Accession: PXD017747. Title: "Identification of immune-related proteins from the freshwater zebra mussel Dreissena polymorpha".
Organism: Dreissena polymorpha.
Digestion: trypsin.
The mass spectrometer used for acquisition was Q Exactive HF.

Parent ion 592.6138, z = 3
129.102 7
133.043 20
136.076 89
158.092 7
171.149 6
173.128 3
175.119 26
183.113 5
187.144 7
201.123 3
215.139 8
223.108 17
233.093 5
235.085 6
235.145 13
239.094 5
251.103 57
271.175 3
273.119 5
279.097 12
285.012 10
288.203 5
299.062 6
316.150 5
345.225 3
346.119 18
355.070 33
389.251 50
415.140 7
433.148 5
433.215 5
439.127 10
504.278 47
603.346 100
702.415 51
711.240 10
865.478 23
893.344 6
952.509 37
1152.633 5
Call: DYC[Carbamidomethyl]GQSLSYVVDTLR, 99%
Modified residues: carbamidomethylation on C3; Chemical formula: C76H118N20O27S; Theoretical neutral mass: 1774.8196 Da; Error: -0.0 ppm; Matched intensity: 83%; Bond coverage: 12 of 14; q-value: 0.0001; Measured neutral mass: 1774.820 Da; Residues the ladder does not order: D1-Y2, G4-Q5
Fragment ions:
129.102 7 n/a
133.043 20 imm C(cam)
136.076 89 imm Y
158.092 7 y1-17
171.149 6 n/a
173.128 3 int SL-28
175.119 26 y1
183.113 5 int SL-18
187.144 7 int TL-28
201.123 3 int SL
215.139 8 int TL
223.108 17 n/a
233.093 5 n/a
235.085 6 n/a
235.145 13 n/a
239.094 5 n/a
251.103 57 a2
271.175 3 y2-17
273.119 5 int GQS
279.097 12 b2
285.012 10 n/a
288.203 5 y2
299.062 6 n/a
316.150 5 int VDT
345.225 3 n/a
346.119 18 int C[Carbamidomethyl]GQ
355.070 33 n/a
389.251 50 y3
415.140 7 n/a
433.148 5 int C[Carbamidomethyl]GQS
433.215 5 n/a
439.127 10 b3
504.278 47 y4
603.346 100 y5
702.415 51 y6
711.240 10 b6
865.478 23 y7
893.344 6 b8-18
952.509 37 y8
1152.633 5 y10